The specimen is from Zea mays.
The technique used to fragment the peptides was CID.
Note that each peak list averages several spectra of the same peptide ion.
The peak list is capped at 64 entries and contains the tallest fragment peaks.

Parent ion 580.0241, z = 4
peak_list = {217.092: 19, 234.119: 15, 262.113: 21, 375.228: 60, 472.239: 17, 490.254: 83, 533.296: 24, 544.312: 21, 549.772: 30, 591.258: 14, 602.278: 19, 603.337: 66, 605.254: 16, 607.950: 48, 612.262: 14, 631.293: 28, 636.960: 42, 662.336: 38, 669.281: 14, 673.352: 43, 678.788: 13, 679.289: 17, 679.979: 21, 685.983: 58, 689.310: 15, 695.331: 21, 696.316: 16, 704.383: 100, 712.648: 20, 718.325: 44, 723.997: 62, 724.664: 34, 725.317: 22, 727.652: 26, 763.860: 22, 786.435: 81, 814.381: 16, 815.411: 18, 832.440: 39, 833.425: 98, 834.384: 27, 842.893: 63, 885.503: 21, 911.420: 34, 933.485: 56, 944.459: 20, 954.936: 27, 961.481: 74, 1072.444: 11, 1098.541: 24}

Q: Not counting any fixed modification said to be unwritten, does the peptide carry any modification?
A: Negative.

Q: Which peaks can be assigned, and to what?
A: 375.228 = y3, 490.254 = y4, 603.337 = y5, 704.383 = y6, 833.425 = y7, 961.481 = y8, 1098.541 = y9, 549.772 = y9++, 695.331 = y11++, 763.860 = y12++, 814.381 = y13++, 842.893 = y14++, 911.420 = y15++, 607.950 = y15+++, 954.936 = y16++, 636.960 = y16+++, 685.983 = y17+++, 723.997 = y18+++, 262.113 = b2, 678.788 = b11++, 472.239 = y4-H2O, 815.411 = y7-H2O, 944.459 = y8-NH3, 834.384 = y14-NH3++, 234.119 = a2, 679.289 = b11++ isotope

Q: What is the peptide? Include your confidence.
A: FNFSHGTHQYHQETLDSLR [confident, 99%]

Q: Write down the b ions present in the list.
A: b2 and b11.